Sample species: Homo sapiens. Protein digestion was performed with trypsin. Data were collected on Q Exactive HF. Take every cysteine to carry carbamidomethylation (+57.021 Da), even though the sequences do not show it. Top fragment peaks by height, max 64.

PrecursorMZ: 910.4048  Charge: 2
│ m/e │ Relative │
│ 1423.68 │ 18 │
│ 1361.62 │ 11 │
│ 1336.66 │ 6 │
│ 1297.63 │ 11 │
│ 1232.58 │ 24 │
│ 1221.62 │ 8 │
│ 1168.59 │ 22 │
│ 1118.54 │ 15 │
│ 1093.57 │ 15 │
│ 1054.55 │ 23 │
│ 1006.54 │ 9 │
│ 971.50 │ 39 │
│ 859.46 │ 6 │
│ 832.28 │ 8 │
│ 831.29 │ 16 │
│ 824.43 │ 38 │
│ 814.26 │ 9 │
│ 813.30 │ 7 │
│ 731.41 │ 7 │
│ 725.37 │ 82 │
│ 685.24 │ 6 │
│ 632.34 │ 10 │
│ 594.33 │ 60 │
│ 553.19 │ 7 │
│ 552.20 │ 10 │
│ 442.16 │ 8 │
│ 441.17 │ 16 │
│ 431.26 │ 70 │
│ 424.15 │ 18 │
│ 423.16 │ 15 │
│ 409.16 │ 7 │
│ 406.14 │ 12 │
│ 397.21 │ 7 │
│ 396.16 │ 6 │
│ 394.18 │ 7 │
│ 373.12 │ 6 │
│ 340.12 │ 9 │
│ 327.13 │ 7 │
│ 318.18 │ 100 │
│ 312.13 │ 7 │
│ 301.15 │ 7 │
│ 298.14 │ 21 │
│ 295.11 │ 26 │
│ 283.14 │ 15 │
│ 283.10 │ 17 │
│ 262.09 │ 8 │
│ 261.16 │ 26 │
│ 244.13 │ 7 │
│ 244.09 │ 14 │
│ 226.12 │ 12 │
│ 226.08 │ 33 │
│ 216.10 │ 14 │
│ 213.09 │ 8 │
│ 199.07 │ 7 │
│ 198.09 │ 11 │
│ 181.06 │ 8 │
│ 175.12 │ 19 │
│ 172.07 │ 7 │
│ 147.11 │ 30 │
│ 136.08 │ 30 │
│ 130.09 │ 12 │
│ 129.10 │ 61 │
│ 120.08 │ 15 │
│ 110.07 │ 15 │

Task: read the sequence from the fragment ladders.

The 2+ precursor ion, m/z 910.4048, has neutral mass 1818.795 Da.

Series: y; read from: C-terminus; start: water plus a proton (19.018):
y1 147.11: +128.09 = K
y2 261.16: +114.05 = N
y3 318.18: +57.02 = G
y4 431.26: +113.08 = L/I
y5 594.33: +163.07 = Y
y6 725.37: +131.04 = M
y7 824.43: +99.06 = V
y8 971.50: +147.07 = F
y9 1118.54: +147.04 = M(+15.99)
y10 1232.58: +114.04 = N
y11 1361.62: +129.04 = E
From the last y ion to the intact peptide (MH+): 458.18 = an unassigned stretch

What the steps support is {458.18}ENM(+15.99)FVMYLGNK; they leave the rest open. Leu and Ile weigh the same, so both are written L.

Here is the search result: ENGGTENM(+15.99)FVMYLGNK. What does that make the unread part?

458.18: ENGGT, 458.176 by calculation
Its calculated mass is 1818.792 Da, and the precursor gives 1818.795.

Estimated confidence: very strong, 99%
Assigned peaks: 120.08 is immonium F, 129.10 is y1-18, 130.09 is y1-17, 136.08 is immonium Y, 147.11 is y1, 172.07 is int(NG), 216.10 is a2, 226.08 is b2-18, 244.09 is b2, 244.13 is y2-17, 261.16 is y2, 262.09 is int(NM(+15.99)), 283.10 is b3-18, 301.15 is y3-17, 318.18 is y3, 340.12 is b4-18, 394.18 is int(M(+15.99)FV), 409.16 is int(NM(+15.99)F), 431.26 is y4, 441.17 is b5-18, 442.16 is b5-17, 594.33 is y5, 685.24 is b7-17, 725.37 is y6, 824.43 is y7, 831.29 is b8-18, 832.28 is b8-17, 971.50 is y8, 1118.54 is y9, 1168.59 is y10-64, 1232.58 is y10, 1297.63 is y11-64, 1361.62 is y11